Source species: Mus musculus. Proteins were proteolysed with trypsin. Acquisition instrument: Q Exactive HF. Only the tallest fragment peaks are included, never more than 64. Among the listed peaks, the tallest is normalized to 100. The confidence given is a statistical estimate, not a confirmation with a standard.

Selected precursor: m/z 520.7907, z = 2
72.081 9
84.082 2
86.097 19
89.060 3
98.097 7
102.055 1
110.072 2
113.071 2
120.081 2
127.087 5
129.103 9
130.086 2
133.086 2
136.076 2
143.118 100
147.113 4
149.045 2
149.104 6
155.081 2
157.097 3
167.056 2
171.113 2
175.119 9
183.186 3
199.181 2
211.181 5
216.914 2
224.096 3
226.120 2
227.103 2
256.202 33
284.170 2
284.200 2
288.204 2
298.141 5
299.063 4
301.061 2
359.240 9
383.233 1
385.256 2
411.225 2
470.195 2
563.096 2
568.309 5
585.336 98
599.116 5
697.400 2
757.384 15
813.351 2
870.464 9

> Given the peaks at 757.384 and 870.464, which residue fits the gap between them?
Observed 113.080, residue mass 113.084, matched to leucine or isoleucine (L/I).

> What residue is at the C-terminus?
R, arginine.

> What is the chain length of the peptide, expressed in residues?
Its length is 9 residues.

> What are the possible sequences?
(cam)-ILGDPEALR, 0.90

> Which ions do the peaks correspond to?
ion	m/z
imm. L/I	86.097
imm. E	102.055
a1	143.118
b1	171.113
y1	175.119
internal PE	227.103
a2	256.202
y5-H2O++	284.170
b2	284.200
y2	288.204
internal PEA	298.141
y3	359.240
internal PEAL	411.225
y5-NH3	568.309
y5	585.336
y7	757.384
y8	870.464

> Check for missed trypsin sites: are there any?
Zero missed sites.

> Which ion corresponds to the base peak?
m/z 143.118 is due to a1, that is, the first residue (I), charge 1+, minus CO.

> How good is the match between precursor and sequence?
The calculated m/z comes out at 520.7904, for an error of +0.6 ppm.

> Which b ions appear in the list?
b1 and b2.